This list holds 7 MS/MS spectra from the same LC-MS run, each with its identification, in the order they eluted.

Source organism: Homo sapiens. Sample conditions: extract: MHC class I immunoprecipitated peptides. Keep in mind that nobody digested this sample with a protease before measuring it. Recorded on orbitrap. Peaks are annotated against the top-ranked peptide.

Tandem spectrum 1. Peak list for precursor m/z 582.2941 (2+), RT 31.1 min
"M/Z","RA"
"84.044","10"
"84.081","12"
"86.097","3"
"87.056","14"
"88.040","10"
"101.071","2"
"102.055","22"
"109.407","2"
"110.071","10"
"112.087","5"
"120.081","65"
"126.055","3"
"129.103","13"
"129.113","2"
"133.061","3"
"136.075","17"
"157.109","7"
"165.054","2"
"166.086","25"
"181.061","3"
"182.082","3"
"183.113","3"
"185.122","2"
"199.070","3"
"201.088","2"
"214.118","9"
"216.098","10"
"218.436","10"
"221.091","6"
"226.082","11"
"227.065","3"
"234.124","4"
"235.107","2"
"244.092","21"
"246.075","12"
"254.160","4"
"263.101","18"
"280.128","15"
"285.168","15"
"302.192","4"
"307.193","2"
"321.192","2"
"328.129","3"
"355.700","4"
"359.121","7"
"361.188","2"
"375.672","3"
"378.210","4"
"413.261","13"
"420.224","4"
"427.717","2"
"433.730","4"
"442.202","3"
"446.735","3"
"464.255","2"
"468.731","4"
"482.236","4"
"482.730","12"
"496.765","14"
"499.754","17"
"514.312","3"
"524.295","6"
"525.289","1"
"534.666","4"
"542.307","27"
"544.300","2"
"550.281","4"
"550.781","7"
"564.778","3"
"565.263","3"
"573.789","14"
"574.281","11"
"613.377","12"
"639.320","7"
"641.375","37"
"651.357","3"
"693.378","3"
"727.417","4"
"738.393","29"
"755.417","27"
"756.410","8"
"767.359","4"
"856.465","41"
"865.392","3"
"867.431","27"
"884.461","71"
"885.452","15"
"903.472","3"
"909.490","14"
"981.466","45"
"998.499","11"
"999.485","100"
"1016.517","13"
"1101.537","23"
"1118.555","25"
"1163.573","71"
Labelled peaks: 166.086 [y1]; 280.128 [y2]; 285.168 [b2]; 413.261 [b3]; 542.307 [b4]; 641.375 [b5]; 321.192 [b5^2+]; 755.417 [b6]; 378.210 [b6^2+]; 884.461 [b7]; 998.499 [b8]; 499.754 [b8^2+]; 263.101 [y2-17]; 524.295 [b4-18]; 738.393 [b6-17]; 867.431 [b7-17]; 433.730 [b7-18^2+]; 981.466 [b8-17]; 129.113 [a1]; 514.312 [a4]; 613.377 [a5]; 727.417 [a6]; 856.465 [a7]; 573.789 [p-17^2+]; 1163.573 [p]; 214.118 [VN internal]; 216.098 [NE-28 internal]; 226.082 [NE-18 internal]; 244.092 [NE internal]; 84.044 [immonium E-18]; 84.081 [immonium K-17]; 87.056 [immonium N]; 101.071 [immonium Q]; 102.055 [immonium E]; 112.087 [immonium R-17]; 120.081 [immonium F]
First choice: RQKEVNENF
Estimated confidence: secure, 99%
Modified residues: none; Theoretical neutral mass: 1162.5731 Da; Protein match: NADH dehydrogenase [ubiquinone] iron-sulfur protein 6, mitochondrial (NDUFS6, O75380); Taxon: Homo sapiens

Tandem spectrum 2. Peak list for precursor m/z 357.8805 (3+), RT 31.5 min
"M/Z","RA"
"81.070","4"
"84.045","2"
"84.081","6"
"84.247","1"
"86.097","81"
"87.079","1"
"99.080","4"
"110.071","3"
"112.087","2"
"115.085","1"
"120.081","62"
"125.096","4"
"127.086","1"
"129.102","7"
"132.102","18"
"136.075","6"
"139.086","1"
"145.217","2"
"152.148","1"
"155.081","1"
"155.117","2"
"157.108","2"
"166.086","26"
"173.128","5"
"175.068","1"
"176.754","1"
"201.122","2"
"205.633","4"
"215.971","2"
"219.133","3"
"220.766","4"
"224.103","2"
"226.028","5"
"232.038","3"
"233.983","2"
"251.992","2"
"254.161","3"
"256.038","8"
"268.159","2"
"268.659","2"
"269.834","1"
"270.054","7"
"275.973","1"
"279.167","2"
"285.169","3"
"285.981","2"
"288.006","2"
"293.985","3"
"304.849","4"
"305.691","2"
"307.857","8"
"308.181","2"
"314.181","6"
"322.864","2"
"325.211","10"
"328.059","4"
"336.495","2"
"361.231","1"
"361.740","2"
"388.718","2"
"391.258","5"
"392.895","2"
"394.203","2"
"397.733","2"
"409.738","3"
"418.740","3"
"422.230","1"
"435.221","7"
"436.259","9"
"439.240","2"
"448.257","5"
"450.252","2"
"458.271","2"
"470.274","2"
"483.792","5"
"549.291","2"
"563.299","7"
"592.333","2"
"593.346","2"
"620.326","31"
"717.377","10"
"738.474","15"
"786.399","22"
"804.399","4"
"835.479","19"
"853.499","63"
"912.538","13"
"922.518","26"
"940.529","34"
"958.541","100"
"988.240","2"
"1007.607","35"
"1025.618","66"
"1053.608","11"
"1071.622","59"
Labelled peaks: 132.102 [y1]; 219.133 [y2]; 549.291 [y5]; 409.738 [y7^2+]; 458.271 [y8^2+]; 254.161 [b2]; 205.633 [b3^2+]; 305.691 [b5^2+]; 738.474 [b6]; 853.499 [b7]; 940.529 [b8]; 201.122 [y2-18]; 593.346 [b5-17]; 361.231 [b6-17^2+]; 835.479 [b7-18]; 418.740 [b7-17^2+]; 922.518 [b8-18]; 912.538 [a8]; 1071.622 [p]; 84.081 [immonium K-17]; 86.097 [immonium L/I]; 112.087 [immonium R-17]
First choice: RPRLSKDSI
Estimated confidence: secure, 99%
Modified residues: none; Theoretical neutral mass: 1070.6196 Da; Protein match: Zinc finger protein 518A (ZNF518A, Q6AHZ1); Taxon: Homo sapiens

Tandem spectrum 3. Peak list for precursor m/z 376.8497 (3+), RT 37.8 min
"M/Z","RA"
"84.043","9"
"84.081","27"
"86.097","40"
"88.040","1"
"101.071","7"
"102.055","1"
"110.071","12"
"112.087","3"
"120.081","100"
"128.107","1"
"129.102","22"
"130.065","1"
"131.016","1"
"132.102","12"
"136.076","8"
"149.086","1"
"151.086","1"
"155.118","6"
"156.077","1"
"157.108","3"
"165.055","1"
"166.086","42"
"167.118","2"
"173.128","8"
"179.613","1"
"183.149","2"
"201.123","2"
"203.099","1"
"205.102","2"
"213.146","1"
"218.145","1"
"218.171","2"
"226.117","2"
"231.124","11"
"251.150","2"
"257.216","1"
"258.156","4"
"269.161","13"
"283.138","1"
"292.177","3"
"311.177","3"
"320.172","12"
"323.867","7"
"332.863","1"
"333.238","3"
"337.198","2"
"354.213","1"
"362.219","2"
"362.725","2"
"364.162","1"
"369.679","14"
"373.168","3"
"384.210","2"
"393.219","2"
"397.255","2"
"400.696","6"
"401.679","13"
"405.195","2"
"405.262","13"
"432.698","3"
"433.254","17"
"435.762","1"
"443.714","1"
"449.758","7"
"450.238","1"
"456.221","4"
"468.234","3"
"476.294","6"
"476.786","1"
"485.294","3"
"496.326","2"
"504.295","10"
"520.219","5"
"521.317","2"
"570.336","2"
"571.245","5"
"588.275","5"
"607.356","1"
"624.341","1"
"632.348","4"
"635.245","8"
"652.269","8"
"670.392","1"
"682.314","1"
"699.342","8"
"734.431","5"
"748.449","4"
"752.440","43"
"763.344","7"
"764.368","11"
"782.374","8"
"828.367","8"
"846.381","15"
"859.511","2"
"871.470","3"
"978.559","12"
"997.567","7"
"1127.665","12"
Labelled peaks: 166.086 [y1]; 258.156 [b2]; 405.195 [b3]; 203.099 [b3^2+]; 520.219 [b4]; 635.245 [b5]; 763.344 [b6]; 432.698 [b7^2+]; 456.221 [b4-64]; 571.245 [b5-64]; 699.342 [b6-64]; 373.168 [b6-18^2+]; 846.381 [b7-18]; 84.081 [immonium K-17]; 88.040 [immonium D]; 112.087 [immonium R-17]; 120.081 [immonium F]
First choice: RTM[Oxidation]DDKTVF
Estimated confidence: secure, 99%
Modified residues: oxidation on M3; Theoretical neutral mass: 1127.5281 Da; Protein match: Condensin complex subunit 3 (NCAPG, Q9BPX3); Taxon: Homo sapiens

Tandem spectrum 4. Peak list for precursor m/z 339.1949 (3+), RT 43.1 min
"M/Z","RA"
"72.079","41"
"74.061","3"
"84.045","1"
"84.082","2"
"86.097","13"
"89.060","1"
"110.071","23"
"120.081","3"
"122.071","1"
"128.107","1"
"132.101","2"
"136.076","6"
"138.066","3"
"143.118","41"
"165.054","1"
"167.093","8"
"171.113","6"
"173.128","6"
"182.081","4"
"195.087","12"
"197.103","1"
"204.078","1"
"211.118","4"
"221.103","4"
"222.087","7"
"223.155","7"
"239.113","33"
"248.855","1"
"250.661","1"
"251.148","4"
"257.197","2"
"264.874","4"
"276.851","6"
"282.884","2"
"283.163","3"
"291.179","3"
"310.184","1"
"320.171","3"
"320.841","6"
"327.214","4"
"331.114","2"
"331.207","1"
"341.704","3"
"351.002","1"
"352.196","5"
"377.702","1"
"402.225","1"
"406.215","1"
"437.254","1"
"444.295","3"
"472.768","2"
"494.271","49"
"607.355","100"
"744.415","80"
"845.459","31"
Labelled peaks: 182.081 [y1]; 437.254 [y3]; 494.271 [y4]; 607.355 [y5]; 744.415 [y6]; 845.459 [y7]; 472.768 [y8^2+]; 171.113 [b2]; 143.118 [a2]; 211.118 [TH-28 internal]; 221.103 [TH-18 internal]; 223.155 [HI-28 internal]; 239.113 [TH internal]; 251.148 [HI internal]; 327.214 [IGR internal]; 352.196 [THI internal]; 72.079 [immonium V]; 74.061 [immonium T]; 86.097 [immonium L/I]; 110.071 [immonium H]; 136.076 [immonium Y]
First choice: AVTHIGRVY
Estimated confidence: secure, 99%
Modified residues: none; Theoretical neutral mass: 1014.5611 Da; Protein match: Eukaryotic translation initiation factor 4E (EIF4E, P06730); Taxon: Homo sapiens

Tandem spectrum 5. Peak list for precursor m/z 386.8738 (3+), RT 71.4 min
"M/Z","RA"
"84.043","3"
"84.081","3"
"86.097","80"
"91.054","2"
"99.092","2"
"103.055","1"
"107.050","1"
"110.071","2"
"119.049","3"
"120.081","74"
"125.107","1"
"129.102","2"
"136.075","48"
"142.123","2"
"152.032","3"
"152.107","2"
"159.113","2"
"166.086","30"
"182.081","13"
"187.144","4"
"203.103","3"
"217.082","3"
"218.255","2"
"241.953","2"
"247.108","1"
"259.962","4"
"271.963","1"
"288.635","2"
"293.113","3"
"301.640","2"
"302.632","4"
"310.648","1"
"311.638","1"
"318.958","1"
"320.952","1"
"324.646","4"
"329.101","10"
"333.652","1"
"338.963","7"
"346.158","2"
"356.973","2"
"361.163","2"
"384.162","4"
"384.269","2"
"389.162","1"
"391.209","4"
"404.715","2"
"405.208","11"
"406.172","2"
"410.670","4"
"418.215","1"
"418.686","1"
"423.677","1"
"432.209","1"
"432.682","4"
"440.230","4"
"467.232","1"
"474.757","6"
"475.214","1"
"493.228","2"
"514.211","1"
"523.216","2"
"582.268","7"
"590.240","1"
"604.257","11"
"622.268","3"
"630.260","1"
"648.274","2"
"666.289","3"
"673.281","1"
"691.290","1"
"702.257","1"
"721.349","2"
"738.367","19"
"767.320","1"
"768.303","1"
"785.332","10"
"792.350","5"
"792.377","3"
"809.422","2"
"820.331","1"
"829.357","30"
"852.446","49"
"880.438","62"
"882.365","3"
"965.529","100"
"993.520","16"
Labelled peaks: 166.086 [y1]; 467.232 [b3]; 582.268 [b4]; 738.367 [b5]; 405.208 [b6^2+]; 880.438 [b7]; 993.520 [b8]; 721.349 [b5-17]; 792.377 [b6-17]; 432.209 [b7-17^2+]; 852.446 [a7]; 965.529 [a8]; 86.097 [immonium L/I]; 120.081 [immonium F]; 136.075 [immonium Y]
First choice: RYFDRAALF
Estimated confidence: secure, 99%
Modified residues: none; Theoretical neutral mass: 1157.5982 Da; Protein match: WD repeat-containing protein 11 (WDR11, Q9BZH6); Taxon: Homo sapiens

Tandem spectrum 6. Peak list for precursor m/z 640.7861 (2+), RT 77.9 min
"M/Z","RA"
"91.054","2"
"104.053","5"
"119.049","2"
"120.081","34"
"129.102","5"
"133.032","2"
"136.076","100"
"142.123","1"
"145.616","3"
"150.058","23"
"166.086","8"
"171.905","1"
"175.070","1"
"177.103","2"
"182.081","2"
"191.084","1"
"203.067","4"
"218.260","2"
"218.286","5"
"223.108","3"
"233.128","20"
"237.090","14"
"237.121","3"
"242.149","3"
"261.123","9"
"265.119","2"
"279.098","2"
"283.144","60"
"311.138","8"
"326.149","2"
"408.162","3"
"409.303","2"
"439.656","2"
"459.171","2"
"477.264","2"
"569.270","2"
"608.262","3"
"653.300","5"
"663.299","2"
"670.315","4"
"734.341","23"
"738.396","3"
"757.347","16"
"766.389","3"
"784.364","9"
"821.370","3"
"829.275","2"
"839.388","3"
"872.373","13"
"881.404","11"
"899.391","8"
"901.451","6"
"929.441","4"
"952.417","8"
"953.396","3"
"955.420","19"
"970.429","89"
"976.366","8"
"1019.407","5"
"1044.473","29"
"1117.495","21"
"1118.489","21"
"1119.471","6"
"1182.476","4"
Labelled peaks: 150.058 [y1]; 237.090 [y2]; 784.364 [y6]; 899.391 [y7]; 970.429 [y8]; 1117.495 [y9]; 311.138 [b2]; 653.300 [b5]; 766.389 [b6]; 929.441 [b7]; 1044.473 [b8]; 952.417 [y8-18]; 953.396 [y8-17]; 283.144 [a2]; 738.396 [a6]; 901.451 [a7]; 175.070 [DS-28 internal]; 203.067 [DS internal]; 279.098 [YD internal]; 104.053 [immonium M]; 120.081 [immonium F]; 136.076 [immonium Y]; 1118.489 [y9 isotope]
First choice: YFADRLYDSM
Estimated confidence: secure, 99%
Modified residues: none; Theoretical neutral mass: 1279.5543 Da; Protein match: Annexin A2 (ANXA2, P07355); Taxon: Homo sapiens

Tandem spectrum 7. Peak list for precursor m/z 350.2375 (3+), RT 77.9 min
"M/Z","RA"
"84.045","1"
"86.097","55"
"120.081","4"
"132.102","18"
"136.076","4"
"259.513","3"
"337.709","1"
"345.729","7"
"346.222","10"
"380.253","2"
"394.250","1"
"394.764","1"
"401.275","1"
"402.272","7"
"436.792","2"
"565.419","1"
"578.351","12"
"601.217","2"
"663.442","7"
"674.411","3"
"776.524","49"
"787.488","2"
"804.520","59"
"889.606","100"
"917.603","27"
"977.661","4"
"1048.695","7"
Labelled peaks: 132.102 [y1]; 977.661 [y8]; 578.351 [b5]; 346.222 [b6^2+]; 804.520 [b7]; 917.603 [b8]; 674.411 [b6-17]; 337.709 [b6-17^2+]; 787.488 [b7-17]; 394.250 [b7-17^2+]; 776.524 [a7]; 889.606 [a8]; 1048.695 [p]; 86.097 [immonium L/I]
First choice: APRPRLLLL
Estimated confidence: secure, 99%
Modified residues: none; Theoretical neutral mass: 1047.6917 Da; Protein match: TGF-beta receptor type-1 (TGFBR1, P36897); Taxon: Homo sapiens